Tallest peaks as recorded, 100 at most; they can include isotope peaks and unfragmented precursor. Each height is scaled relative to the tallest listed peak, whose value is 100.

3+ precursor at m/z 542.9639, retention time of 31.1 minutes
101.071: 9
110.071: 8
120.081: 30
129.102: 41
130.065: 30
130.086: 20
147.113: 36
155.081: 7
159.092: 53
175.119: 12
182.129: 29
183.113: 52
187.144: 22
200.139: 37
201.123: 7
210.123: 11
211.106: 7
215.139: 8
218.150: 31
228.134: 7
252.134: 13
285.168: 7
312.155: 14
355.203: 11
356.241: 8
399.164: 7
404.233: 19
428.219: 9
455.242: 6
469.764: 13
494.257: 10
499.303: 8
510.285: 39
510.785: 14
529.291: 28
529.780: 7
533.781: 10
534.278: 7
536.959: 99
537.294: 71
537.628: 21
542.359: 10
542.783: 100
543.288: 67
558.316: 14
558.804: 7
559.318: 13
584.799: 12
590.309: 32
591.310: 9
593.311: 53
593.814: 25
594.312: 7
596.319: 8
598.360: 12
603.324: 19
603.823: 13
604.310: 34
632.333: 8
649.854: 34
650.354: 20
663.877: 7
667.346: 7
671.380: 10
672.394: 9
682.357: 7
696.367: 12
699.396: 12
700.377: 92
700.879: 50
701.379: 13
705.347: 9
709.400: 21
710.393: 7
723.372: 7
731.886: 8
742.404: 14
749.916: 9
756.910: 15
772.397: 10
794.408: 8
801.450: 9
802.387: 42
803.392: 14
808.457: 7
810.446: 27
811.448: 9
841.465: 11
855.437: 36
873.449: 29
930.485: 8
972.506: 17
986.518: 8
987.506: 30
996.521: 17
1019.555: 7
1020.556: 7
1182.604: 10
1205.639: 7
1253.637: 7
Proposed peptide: QVTLQRVPDWWAK [99%]
PTMs: none
Formula: C76H115N21O19
Calculated mass: 1625.8678 Da
Mass error: +1.3 ppm
Matched intensity: 55%
Cleavages seen: 9 of 12
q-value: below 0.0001
Source protein: Extracellular solute-binding protein family 5 (Amuc_1853, B2UN56)
Residues: 318-330
Order taken from the database: Q5-V7, P8-D9
Peak identities: a1 (101.071), y1-H2O (129.102), y1-NH3 (130.086), y1 (147.113), imm. W (159.092), TL-CO internal (187.144), a2 (200.139), y2-NH3 (201.123), b2-H2O (210.123), b2-NH3 (211.106), TL internal (215.139), y2 (218.150), b2 (228.134), QR internal (285.168), b3-NH3 (312.155), b6-NH3++ (355.203), PDW internal (399.164), y3 (404.233), b9-H2O++ (510.285), b9-H2O++ isotope (510.785), precursor-H2O+++ (536.959), precursor-H2O+++ isotope (537.294), precursor-H2O+++ 2nd isotope (537.628), y9-NH3++ (584.799), y4 (590.309), y4 isotope (591.310), y9++ (593.311), y9++ isotope (593.814), y9++ 2nd isotope (594.312), b10-H2O++ (603.324), b10-H2O++ isotope (603.823), y10++ (649.854), y10++ isotope (650.354), b11-H2O++ (696.367), y11++ (700.377), y11++ isotope (700.879), y11++ 2nd isotope (701.379), b6-NH3 (709.400), b12-H2O++ (731.886), y12++ (749.916), y6 (802.387), y6 isotope (803.392), b9-H2O (1019.555), b9-NH3 (1020.556), b10-H2O (1205.639)

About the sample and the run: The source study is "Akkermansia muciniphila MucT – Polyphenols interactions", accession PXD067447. In terms of species, the sample is from Akkermansia muciniphila ATCC BAA-835. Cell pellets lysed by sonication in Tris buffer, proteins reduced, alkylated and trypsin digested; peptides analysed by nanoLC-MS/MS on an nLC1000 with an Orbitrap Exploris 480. Recorded for this sample: strain: MucT (ATCC BAA-835); material: cells; medium: basal medium; treatment: vehicle control; time: 21 h. Peptides were produced with trypsin as the protease. Fragmentation was carried out by HCD, with Orbitrap Exploris 480 as the instrument.